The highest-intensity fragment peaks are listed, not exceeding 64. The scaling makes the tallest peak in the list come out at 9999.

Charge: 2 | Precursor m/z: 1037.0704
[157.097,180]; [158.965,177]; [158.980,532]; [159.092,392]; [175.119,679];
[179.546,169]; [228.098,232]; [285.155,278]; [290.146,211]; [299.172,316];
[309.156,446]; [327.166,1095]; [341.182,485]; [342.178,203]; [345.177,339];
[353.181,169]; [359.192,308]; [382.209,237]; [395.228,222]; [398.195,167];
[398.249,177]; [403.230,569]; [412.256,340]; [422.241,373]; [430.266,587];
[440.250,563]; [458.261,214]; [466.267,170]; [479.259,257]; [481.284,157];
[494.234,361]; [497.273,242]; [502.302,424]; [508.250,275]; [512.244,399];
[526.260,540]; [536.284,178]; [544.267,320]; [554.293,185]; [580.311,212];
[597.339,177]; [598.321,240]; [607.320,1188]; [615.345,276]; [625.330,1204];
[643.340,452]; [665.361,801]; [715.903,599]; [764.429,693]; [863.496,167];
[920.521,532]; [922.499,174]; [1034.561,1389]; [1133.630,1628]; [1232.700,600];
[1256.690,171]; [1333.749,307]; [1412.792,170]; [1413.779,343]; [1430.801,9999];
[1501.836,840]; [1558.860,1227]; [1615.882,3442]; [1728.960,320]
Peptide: VGSTIGGAPTVVNGVVYVLDR
P(correct): 99%
PTMs: none
Error: -0.2 ppm
Backbone bonds with an ion: 18 of 20
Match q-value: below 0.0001
Source protein: Pyrrolo-quinoline quinone (Pden_2426, A1B4R9)
Residues: 186-206
Protein's organism: Paracoccus denitrificans
Identified fragments:
175.12 y1
290.15 y2
403.23 y3
502.30 y4
665.36 y5
764.43 y6
863.50 y7
920.52 y8
1034.56 y9
1133.63 y10
1232.70 y11
1333.75 y12
1430.80 y13
715.90 y13^2
1501.84 y14
1558.86 y15
1615.88 y16
1728.96 y17
157.10 b2
345.18 b4
458.26 b5
643.34 b8
1412.79 y13-H2O
1413.78 y13-NH3
327.17 b4-H2O
440.25 b5-H2O
497.27 b6-H2O
554.29 b7-H2O
625.33 b8-H2O
922.50 b11-H2O
430.27 a5
615.35 a8
299.17 internal-IGGA
359.19 internal-GSTI

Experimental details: In terms of species, the sample is from Paracoccus denitrificans SD1. Recorded for this sample: material: cells. Digestion protease: trypsin. Instrument: Orbitrap Exploris 480, HCD.